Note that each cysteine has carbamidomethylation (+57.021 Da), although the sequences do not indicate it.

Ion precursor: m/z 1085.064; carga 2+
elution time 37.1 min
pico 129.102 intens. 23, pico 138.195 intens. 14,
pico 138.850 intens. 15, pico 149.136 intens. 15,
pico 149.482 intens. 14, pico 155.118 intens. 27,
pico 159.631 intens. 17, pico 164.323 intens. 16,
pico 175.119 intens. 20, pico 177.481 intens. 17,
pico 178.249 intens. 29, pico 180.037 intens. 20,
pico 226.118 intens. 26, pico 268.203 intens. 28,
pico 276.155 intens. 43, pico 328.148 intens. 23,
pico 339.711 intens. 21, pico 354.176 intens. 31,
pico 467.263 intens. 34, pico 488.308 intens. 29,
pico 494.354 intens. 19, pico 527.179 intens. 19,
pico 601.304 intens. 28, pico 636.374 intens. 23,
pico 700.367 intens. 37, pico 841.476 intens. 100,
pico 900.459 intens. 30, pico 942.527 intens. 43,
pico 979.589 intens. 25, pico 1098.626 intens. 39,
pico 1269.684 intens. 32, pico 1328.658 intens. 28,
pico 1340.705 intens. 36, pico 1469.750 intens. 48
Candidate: (+26.02)-LKDM(+15.99)AVEAGNGVTPQQLVEK 0.85 or none of these 0.15
PTMs: an acetaldehyde adduct on the N-terminus and oxidation on M4 | Calculated monoisotopic mass: 2168.1147 Da | Intensity explained: 68% | Backbone bonds with an ion: 10 of 19 | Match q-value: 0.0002 | Order not fixed by the main ion series: L1-K2, D3-A5, G9-N10, G11-V12, P14-Q16, L17-V18, E19-K20
Annotated peaks: 276.155 (y2 +EK), 488.308 (y4 +LV), 841.476 (y7 +PQQ), 942.527 (y8 +T), 1098.626 (y10 +GV), 1269.684 (y12 +GN), 1340.705 (y13 +A), 1469.750 (y14 +E), 268.203 (b2 +(+26.02)-LK), 601.304 (b5 +DM(+15.99)A), 700.367 (b6 +V), 900.459 (b8 +EA), 1328.658 (b13), 129.102 (y1-18), 636.374 (b6-64), 226.118 (internal-PQ), 354.176 (internal-PQQ), 467.263 (internal-PQQL)

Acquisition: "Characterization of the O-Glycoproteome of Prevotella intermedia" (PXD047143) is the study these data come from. The sample under study is from Prevotella intermedia ATCC 25611 = DSM 20706. Experimental condition: strain: ATCC 25611. Proteolytic enzyme: trypsin. Mass spectrometer used: Orbitrap Fusion Lumos.